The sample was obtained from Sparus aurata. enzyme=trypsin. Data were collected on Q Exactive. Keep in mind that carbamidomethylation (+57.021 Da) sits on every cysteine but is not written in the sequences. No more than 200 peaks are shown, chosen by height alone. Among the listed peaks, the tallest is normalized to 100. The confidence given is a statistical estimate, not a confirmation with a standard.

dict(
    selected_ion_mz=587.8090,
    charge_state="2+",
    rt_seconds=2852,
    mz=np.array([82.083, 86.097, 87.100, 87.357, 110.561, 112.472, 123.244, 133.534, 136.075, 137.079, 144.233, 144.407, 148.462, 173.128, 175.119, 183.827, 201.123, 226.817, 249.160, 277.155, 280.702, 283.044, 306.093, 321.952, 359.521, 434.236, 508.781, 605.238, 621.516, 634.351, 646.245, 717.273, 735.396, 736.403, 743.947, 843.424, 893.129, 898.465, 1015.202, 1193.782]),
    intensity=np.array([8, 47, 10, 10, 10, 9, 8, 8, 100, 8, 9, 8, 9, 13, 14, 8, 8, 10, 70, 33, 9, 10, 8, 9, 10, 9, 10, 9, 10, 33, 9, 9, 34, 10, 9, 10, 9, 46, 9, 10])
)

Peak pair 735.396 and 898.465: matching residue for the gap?
A residue mass of 163.063, that of tyrosine (Y), matches the observed gap of 163.069.

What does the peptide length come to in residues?
The peptide is 10 residues long.

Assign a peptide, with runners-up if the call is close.
LYYTTVTASR 99%

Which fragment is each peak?
86.097  immonium L/I
87.100  immonium L/I isotope
136.075  immonium Y
137.079  immonium Y isotope
173.128  internal-TV-CO
175.119  y1
201.123  internal-TV
249.160  a2
277.155  b2
434.236  y4
634.351  y6
735.396  y7
736.403  y7 isotope
898.465  y8

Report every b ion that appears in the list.
b2.

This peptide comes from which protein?
SH3 domain-binding glutamic acid-rich-like protein 3 (SH3BGRL3, A0A671UPA4), residues 5 to 14.

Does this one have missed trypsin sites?
No site was missed.

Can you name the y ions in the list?
y1, y4, y6, y7 and y8.